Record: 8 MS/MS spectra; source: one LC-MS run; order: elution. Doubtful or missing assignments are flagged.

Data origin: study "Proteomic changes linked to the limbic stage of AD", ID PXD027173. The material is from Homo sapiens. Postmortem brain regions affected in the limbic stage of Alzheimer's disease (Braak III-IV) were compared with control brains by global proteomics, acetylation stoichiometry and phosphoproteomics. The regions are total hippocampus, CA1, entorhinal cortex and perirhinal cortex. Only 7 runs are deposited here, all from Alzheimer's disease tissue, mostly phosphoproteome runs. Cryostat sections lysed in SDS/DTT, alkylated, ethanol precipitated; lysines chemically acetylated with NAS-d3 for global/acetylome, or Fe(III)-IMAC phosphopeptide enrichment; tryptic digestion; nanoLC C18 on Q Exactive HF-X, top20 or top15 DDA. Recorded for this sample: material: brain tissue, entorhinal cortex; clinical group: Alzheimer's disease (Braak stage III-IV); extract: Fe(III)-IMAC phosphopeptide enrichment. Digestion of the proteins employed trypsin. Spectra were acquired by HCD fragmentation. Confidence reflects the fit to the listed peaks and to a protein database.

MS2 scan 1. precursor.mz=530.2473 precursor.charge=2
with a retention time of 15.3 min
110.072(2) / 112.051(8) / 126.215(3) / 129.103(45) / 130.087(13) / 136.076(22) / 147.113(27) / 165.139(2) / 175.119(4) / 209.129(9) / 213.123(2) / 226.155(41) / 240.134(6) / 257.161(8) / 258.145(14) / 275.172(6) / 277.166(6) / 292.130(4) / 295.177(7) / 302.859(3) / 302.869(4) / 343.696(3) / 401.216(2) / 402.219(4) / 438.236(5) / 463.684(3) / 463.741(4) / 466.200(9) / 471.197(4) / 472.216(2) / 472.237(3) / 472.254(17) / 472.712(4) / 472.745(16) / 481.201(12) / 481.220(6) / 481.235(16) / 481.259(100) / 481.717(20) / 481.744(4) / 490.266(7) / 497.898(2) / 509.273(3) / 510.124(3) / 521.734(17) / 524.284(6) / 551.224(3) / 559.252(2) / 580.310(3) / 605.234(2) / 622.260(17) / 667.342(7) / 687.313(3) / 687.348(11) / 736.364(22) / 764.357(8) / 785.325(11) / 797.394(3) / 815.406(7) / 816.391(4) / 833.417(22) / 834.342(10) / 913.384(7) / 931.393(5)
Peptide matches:
1. KPS(ph)SAAYQK (0.98)
Peaks accounted for:
y_1-H2O	129.103
y_1-NH3	130.087
imm(Y)	136.076
y_1	147.113
b_2-NH3	209.129
b_2	226.155
y_2-H2O	257.161
y_2-NH3	258.145
y_2	275.172
int YQ	292.130
b_3-H3PO4	295.177
y_3	438.236
y_8++	466.200
precursor-H3PO4++	481.259
y_4	509.273
precursor-NH3++	521.734
b_6-H3PO4	524.284
b_5	551.224
y_5	580.310
b_6-NH3	605.234
b_6	622.260
y_6	667.342
b_7-H3PO4	687.348
y_7-H3PO4	736.364
b_7	785.325
b_8-H3PO4	815.406
y_8-H3PO4	833.417
y_7	834.342
b_8	913.384
y_8	931.393

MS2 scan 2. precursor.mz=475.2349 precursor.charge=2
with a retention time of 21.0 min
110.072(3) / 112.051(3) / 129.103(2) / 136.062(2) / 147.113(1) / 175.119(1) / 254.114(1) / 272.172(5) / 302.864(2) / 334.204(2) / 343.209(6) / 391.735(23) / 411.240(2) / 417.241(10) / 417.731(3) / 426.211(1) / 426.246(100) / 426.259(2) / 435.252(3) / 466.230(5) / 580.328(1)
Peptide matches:
1. S(ph)PSGLRPR (0.98)
Peaks accounted for:
y_1	175.119
b_3-H3PO4	254.114
y_2	272.172
y_6-H2O++	334.204
y_6++	343.209
y_7++	391.735
y_3-NH3	411.240
precursor-H3PO4++	426.246
precursor-H2O++	466.230
b_6-H3PO4	580.328

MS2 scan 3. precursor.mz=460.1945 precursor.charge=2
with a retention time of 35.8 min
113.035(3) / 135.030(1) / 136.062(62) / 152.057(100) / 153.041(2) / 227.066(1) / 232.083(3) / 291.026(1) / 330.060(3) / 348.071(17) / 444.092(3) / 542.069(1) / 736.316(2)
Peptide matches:
1. LS(ph)AEYEK (0.40)
2. LSAEY(ph)EK (0.20)
The fragments leave the site open.
Peaks accounted for (first sequence): nothing assigned

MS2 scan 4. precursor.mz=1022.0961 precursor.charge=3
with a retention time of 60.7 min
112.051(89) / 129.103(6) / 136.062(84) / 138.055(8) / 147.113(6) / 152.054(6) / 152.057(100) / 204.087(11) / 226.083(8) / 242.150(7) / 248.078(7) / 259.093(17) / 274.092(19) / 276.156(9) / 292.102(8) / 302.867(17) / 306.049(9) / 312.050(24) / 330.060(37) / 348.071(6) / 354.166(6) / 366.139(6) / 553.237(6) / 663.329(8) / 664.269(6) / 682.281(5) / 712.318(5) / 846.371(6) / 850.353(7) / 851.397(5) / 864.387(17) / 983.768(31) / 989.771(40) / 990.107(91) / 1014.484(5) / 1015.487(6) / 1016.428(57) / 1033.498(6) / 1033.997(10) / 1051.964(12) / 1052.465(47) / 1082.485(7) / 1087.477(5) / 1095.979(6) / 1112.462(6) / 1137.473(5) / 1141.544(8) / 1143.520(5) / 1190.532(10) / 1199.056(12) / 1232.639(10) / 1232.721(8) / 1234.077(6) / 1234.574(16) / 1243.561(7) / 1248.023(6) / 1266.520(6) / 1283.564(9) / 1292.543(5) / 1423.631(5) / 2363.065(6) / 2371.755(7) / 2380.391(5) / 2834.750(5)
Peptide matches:
1. EQSHAEIS(ph)PPAESGQAVEEC(cam)KEEGEEK (0.90)
Peaks accounted for:
y_1-H2O	129.103
y_1	147.113
y_2	276.156
b_5	553.237
b_6-H2O	664.269
b_6	682.281
b_16++	850.353
b_8-H3PO4	864.387
precursor-NH3+++	1016.428
y_19++	1051.964
y_9	1137.473
y_22-NH3++	1248.023
y_10	1266.520

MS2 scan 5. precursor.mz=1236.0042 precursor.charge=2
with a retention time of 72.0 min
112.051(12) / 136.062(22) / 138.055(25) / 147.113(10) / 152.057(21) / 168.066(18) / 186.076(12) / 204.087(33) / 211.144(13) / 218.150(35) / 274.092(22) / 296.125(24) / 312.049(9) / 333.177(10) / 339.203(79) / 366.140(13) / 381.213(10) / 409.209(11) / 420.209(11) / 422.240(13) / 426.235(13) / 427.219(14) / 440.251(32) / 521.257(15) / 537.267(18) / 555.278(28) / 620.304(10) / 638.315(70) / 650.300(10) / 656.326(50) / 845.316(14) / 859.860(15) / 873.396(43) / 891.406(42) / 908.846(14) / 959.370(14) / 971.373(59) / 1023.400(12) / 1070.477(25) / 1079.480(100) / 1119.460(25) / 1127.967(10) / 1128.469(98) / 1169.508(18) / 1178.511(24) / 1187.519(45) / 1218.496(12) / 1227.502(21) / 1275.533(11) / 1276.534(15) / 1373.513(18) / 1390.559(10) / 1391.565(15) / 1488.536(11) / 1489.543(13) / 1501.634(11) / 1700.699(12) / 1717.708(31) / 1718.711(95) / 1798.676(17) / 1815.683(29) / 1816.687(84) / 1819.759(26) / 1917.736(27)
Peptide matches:
1. ESPLQTPTEDGSEEPGS(ph)ETSDAK (0.95)
Peaks accounted for:
y_1	147.113
y_2	218.150
b_3-H2O	296.125
y_3	333.177
int PLQ	339.203
b_4-H2O	409.209
y_4	420.209
int SPLQ	426.235
b_4	427.219
int PLQT	440.251
y_5	521.257
b_5-H2O	537.267
b_5	555.278
b_6-H2O	638.315
y_6	650.300
b_6	656.326
y_9-H3PO4	873.396
y_9	971.373
y_21-NH3++	1119.460
y_21++	1127.967
precursor-NH3++	1227.502
y_13-H3PO4	1275.533
y_13-H3PO4 isotope	1276.534
y_13	1373.513
y_14-H3PO4	1390.559
y_14-H3PO4 isotope	1391.565
y_14	1488.536
y_14 isotope	1489.543
y_17-H3PO4	1717.708
y_17	1815.683

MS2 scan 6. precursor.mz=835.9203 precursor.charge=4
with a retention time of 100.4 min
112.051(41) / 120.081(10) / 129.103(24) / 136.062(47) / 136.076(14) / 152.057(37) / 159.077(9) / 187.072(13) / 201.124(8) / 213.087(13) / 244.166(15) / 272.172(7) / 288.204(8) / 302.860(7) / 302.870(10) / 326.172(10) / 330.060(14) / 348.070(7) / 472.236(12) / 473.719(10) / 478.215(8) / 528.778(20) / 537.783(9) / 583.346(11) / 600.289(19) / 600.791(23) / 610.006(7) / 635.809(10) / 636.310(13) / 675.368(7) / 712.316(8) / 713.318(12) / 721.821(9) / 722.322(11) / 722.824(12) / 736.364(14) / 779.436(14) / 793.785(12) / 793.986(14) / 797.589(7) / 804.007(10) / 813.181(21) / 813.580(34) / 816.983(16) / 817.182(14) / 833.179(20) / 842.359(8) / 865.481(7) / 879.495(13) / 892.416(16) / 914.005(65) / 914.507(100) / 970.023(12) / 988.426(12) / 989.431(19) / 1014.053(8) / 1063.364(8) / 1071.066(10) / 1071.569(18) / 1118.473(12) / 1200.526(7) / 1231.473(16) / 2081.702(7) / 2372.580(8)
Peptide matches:
1. TPGPPSAQSS(ph)PIDAQPATPLPQKDPAQPLEPK (0.60)
2. TPGPPSAQS(ph)SPIDAQPATPLPQKDPAQPLEPK (0.20)
3. T(ph)PGPPSAQSSPIDAQPATPLPQKDPAQPLEPK (0.10)
The fragments leave the site open.
Peaks accounted for (first sequence):
y_1-H2O	129.103
y_2	244.166
y_5	583.346
b_8	736.364
y_14++	779.436
y_16++	865.481
y_8	879.495
b_10-H3PO4	892.416
y_17++	914.005
y_17++ isotope	914.507
y_20++	1071.066
y_20++ isotope	1071.569
b_12	1200.526

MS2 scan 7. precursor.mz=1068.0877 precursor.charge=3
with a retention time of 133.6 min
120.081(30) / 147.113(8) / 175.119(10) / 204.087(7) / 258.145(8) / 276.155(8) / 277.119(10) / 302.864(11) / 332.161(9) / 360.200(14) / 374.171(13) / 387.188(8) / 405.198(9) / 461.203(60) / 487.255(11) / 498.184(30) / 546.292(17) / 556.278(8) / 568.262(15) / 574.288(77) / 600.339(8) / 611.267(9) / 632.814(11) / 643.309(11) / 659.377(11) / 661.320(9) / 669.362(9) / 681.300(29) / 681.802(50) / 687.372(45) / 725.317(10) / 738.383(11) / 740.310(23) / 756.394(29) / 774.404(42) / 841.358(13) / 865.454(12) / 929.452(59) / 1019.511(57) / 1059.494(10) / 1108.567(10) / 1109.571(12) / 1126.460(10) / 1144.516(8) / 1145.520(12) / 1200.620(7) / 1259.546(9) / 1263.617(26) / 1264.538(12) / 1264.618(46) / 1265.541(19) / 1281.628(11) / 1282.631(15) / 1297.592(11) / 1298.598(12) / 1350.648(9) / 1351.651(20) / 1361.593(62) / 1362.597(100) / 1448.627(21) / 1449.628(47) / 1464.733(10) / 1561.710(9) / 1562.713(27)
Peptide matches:
1. (pyro)-QGVDDIEKFEDEGAGFEESS(ph)ETGDYEEK (0.50)
2. (pyro)-QGVDDIEKFEDEGAGFEES(ph)SETGDYEEK (0.40)
The fragments leave the site open.
Peaks accounted for (first sequence):
imm(F)	120.081
y_1	147.113
y_2-H2O	258.145
y_2	276.155
y_3-H2O	387.188
y_3	405.198
b_5	498.184
y_4	568.262
b_6	611.267
b_7	740.310
y_7	841.358
y_10-H3PO4	1126.460
b_10	1144.516
b_11	1259.546

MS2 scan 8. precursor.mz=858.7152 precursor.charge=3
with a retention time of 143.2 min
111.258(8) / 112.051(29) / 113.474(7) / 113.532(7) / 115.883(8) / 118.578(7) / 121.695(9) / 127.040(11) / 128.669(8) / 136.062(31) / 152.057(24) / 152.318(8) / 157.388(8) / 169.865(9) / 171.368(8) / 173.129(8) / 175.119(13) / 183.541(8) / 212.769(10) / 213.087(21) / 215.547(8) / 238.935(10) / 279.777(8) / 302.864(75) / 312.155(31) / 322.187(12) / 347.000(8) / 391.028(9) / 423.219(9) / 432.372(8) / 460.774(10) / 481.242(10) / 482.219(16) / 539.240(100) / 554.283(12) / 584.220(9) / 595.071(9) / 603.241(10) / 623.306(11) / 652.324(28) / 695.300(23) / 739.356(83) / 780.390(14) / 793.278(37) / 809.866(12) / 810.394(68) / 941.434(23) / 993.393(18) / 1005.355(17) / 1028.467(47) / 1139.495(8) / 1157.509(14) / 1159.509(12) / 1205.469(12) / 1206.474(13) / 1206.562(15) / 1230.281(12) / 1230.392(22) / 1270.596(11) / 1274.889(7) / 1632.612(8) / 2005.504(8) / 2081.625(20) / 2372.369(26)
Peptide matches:
1. S(ph)LPSNGELDPDVLESMASLGC(cam)FR (0.70)
2. SLPS(ph)NGELDPDVLESMASLGC(cam)FR (0.30)
The fragments leave the site open.
Peaks accounted for (first sequence):
y_1	175.119
int DP	213.087
int PDV	312.155
y_2	322.187
b_5-H3PO4	481.242
y_3	482.219
y_4	539.240
int PDVLE	554.283
y_5	652.324
y_6	739.356
b_8-H3PO4	780.390
y_7	810.394
y_8	941.434
b_9	993.393
y_9	1028.467
y_10-H2O	1139.495
y_10	1157.509
b_11	1205.469
b_11 isotope	1206.474
b_12-H3PO4	1206.562
y_11	1270.596